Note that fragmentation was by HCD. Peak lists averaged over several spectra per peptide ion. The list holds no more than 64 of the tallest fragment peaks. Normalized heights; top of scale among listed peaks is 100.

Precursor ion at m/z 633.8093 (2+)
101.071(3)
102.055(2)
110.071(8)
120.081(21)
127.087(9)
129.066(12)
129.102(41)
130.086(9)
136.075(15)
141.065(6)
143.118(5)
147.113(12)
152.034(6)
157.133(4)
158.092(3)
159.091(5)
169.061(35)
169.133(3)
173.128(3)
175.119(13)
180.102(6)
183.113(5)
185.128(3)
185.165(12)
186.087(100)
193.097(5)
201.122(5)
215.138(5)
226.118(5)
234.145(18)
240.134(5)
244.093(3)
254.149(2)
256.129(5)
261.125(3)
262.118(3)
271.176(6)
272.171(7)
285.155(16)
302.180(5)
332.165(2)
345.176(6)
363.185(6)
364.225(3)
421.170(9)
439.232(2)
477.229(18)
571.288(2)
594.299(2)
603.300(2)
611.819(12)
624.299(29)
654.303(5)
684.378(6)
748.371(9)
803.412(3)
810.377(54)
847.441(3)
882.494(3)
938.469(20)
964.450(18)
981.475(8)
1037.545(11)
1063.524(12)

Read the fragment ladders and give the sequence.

The precursor, m/z 633.8093 with charge state 2+, has neutral mass 1265.604 Da.

Take water plus a proton (19.018) as the start and read the y series from the C-terminus:
y1 147.113: +128.095 = K
y2 234.145: +87.032 = S
y3 363.185: +129.040 = E
y4 477.229: +114.044 = N
y5 624.299: +147.070 = F
y6 810.377: +186.078 = W
Between the last y ion and the whole peptide (MH+): 456.23 = a stretch of undetermined residues

b ladder, read from the N-terminal end, beginning with a proton (1.007):
b2 186.087: +185.080 = possibly A + N, or G + Q (order not shown)
b3 285.155: +99.068 = V

Across the two ladders, b 285.155 to the complement of y 810.377: 172.09 = possibly A + T (order not shown)

Sequence with mass gaps: {185.080}V{172.09}WFNESK.

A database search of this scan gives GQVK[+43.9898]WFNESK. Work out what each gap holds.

The gap of 185.080 is GQ, calculated 185.080.
The gap of 172.09 is K[+43.9898], calculated 172.085.
Peptide mass: 1265.604 Da (calculated).

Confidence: firm
Assignments: 101.07 [immonium Q]; 102.06 [immonium E]; 120.08 [immonium F]; 129.10 [y1-H2O]; 130.09 [y1-NH3]; 147.11 [y1]; 158.09 [a2]; 159.09 [immonium W]; 169.06 [b2-NH3]; 186.09 [b2]; 234.15 [y2]; 244.09 [int(NE)]; 262.12 [int(FN)]; 285.16 [b3]; 345.18 [y3-H2O]; 363.19 [y3]; 439.23 [b4-H2O]; 477.23 [y4]; 624.30 [y5]; 810.38 [y6]; 964.45 [y7-H2O]; 1063.52 [y8-H2O]